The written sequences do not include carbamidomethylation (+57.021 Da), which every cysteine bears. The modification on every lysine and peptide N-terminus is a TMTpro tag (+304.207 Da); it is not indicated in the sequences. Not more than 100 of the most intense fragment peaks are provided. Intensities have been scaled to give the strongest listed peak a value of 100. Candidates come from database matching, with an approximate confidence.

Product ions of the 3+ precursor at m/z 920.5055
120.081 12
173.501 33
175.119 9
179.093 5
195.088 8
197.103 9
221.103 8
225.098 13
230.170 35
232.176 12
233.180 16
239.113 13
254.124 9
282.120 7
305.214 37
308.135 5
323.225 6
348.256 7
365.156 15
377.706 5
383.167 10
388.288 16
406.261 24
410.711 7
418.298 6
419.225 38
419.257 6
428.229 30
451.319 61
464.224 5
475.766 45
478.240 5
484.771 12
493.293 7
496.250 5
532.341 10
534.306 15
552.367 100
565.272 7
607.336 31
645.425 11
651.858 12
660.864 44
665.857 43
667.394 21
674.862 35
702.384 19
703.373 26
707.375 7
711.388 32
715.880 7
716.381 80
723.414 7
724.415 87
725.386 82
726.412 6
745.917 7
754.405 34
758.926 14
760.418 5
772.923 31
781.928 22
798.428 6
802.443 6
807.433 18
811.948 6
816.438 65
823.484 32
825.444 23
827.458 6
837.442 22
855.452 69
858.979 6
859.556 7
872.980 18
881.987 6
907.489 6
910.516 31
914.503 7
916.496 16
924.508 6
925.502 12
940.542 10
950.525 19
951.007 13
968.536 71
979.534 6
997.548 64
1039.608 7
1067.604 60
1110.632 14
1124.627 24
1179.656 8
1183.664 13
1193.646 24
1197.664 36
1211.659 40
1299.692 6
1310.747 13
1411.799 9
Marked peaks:
* 120.081 = F immonium
* 197.103 = internal-SH-CO
* 221.103 = internal-HT-H2O
* 225.098 = internal-SH
* 239.113 = internal-HT
* 282.120 = internal-GSH
* 305.214 = tag ion
* 383.167 = internal-GSHT
* 406.261 = b1
* 451.319 = y1
* 493.293 = b2
* 552.367 = y2
* 607.336 = b3
* 665.857 = b10-H2O^2+
* 667.394 = y3
* 674.862 = b10^2+
* 716.381 = b11-H2O^2+
* 724.415 = y4
* 725.386 = b11^2+
* 726.412 = a4
* 754.405 = b4
* 772.923 = b12-H2O^2+
* 781.928 = b12^2+
* 816.438 = b13-H2O^2+
* 823.484 = y5
* 825.444 = b13^2+
* 827.458 = a5
* 837.442 = b5-H2O
* 855.452 = b5
* 872.980 = b14-H2O^2+
* 881.987 = b14^2+
* 910.516 = y6
* 914.503 = precursor-H2O^3+
* 916.496 = b15-H2O^2+
* 925.502 = b15^2+
* 940.542 = a6
* 950.525 = b6-H2O
* 968.536 = b6
* 979.534 = y7-H2O
* 997.548 = y7
* 1039.608 = a7
* 1067.604 = b7
* 1110.632 = y8
* 1124.627 = b8
* 1179.656 = y9-H2O
* 1183.664 = a9
* 1193.646 = b9-H2O
* 1197.664 = y9
* 1211.659 = b9
* 1310.747 = y10
* 1411.799 = y11
Rank 1: TSNFTLVGSHTLSLSSVGDTK
How sure: 99%
PTMs: only the fixed ones
Elemental formula: C108[13C]14H201N27[15N]4O40
Explained intensity: 70%
Cleavages seen: 20 of 20
Observed mass: 2758.495 Da
Order taken from the database: none

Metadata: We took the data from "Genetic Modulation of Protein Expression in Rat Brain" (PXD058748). The sample was taken from Rattus norvegicus. Recorded for this sample: material: whole brain. The protease here was trypsin. Mass spectrometer Orbitrap Fusion, fragmentation HCD.